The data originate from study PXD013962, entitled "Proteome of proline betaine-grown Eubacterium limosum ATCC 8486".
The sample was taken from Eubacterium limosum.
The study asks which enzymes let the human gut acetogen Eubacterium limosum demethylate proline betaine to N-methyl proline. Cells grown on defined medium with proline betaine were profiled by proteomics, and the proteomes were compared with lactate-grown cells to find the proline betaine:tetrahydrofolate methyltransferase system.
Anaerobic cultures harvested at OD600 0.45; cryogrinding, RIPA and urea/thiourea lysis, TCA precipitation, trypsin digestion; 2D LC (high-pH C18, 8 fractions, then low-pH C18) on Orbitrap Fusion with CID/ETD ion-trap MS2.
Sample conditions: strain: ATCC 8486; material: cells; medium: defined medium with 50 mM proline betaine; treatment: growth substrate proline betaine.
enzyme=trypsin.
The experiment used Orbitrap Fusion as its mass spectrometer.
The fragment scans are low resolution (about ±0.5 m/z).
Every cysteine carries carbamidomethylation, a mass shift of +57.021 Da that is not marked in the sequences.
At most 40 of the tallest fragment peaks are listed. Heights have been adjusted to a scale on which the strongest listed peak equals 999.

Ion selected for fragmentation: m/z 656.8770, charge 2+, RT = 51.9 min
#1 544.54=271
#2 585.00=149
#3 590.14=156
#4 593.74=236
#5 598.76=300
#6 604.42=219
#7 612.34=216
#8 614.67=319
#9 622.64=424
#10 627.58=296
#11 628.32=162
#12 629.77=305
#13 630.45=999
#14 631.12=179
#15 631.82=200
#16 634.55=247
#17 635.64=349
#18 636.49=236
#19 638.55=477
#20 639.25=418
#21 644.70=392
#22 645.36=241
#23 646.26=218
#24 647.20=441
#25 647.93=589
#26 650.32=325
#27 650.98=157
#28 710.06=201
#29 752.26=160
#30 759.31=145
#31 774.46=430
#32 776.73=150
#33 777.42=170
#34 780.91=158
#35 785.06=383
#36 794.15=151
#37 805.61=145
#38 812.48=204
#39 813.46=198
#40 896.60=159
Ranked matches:
  VVLLEDVQNVGK (0.90)
Modifications: none; Molecular formula: C58H101N15O19; Monoisotopic mass: 1311.7398 Da; Mass error: -0.3 ppm; Matched intensity: 8%; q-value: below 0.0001; Source protein: Large ribosomal subunit protein bL9 (rplI, A0AAC9QS73); Species: Eubacterium limosum; Precursor neutral mass: 1311.739 Da
Peak identities: precursor-H2O²⁺ 647.93, b(8) 896.60, y(7) 759.31